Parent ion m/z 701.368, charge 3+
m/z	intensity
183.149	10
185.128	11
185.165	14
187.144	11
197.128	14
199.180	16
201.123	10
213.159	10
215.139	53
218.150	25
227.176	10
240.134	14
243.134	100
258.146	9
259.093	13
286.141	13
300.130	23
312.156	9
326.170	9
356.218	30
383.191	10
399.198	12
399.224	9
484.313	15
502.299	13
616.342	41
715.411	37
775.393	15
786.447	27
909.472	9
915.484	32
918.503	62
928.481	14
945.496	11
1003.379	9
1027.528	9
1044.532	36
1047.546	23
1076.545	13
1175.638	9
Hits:
- LEIVGSSATSIEEAVNNAVAK (confident)
PTMs: none
Elemental formula: C89H152N24O34
Peaks accounted for:
183.149	10	?
185.128	11	?
185.165	14	internal-IV-CO
187.144	11	?
197.128	14	?
199.180	16	?
201.123	10	y2-NH3
213.159	10	internal-IV
215.139	53	a2
218.150	25	y2
227.176	10	?
240.134	14	?
243.134	100	b2
258.146	9	?
259.093	13	internal-EE
286.141	13	?
300.130	23	internal-NNA
312.156	9	?
326.170	9	?
356.218	30	b3
383.191	10	?
399.198	12	internal-AVNN
399.224	9	internal-EIVG
484.313	15	?
502.299	13	y5
616.342	41	y6
715.411	37	y7
775.393	15	?
786.447	27	y8
909.472	9	?
915.484	32	y9
918.503	62	?
928.481	14	?
945.496	11	b10
1003.379	9	?
1027.528	9	?
1044.532	36	y10
1047.546	23	?
1076.545	13	?
1175.638	9	?

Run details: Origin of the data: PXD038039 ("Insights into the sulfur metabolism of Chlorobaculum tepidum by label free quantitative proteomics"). The sample analysed here came from Chlorobaculum tepidum TLS. Sample details: material: whole cell lysate; time: 40 hours post incubation. For digestion, trypsin was used. Fragmentation by HCD.